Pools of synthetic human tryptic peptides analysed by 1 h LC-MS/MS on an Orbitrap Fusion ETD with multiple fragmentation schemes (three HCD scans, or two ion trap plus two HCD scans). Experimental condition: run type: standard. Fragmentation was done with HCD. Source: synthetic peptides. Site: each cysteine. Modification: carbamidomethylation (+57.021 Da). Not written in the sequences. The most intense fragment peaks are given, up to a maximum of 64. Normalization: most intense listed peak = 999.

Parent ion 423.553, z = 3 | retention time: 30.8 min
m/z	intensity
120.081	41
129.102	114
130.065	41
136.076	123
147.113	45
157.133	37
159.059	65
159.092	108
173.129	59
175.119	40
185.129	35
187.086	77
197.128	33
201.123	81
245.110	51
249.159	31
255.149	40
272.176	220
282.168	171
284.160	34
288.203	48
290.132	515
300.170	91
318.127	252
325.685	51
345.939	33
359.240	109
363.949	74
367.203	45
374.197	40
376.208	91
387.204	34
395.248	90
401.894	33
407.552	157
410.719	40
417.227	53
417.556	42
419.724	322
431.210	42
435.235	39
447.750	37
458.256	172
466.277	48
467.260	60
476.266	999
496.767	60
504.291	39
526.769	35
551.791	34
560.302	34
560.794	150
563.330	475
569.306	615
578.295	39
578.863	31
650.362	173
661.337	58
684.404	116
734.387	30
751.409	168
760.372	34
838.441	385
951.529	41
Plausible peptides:
#1 MWLSTSPYRK [99%]
PTMs: none
Elemental formula: C58H89N15O15S
Bonds covered: 8 of 9
Observed mass: 1267.637 Da
Ion assignments:
y1-H2O 129.102
Imm-Y 136.076
y1 147.113
Imm-W 159.092
internal LS-CO 173.129
internal LS 201.123
internal WL-CO 272.176
y4++ 282.168
a2 290.132
internal WL 300.170
b2 318.127
y5++ 325.685
y6-H2O++ 367.203
y6++ 376.208
internal WLS 387.204
y7-H2O++ 410.719
internal PYR 417.227
y7++ 419.724
b3 431.210
y3 466.277
y8-H2O++ 467.260
y8++ 476.266
y9-H2O++ 560.302
y9-NH3++ 560.794
y4 563.330
y9++ 569.306
y5 650.362
y6-NH3 734.387
y6 751.409
y7 838.441
y8 951.529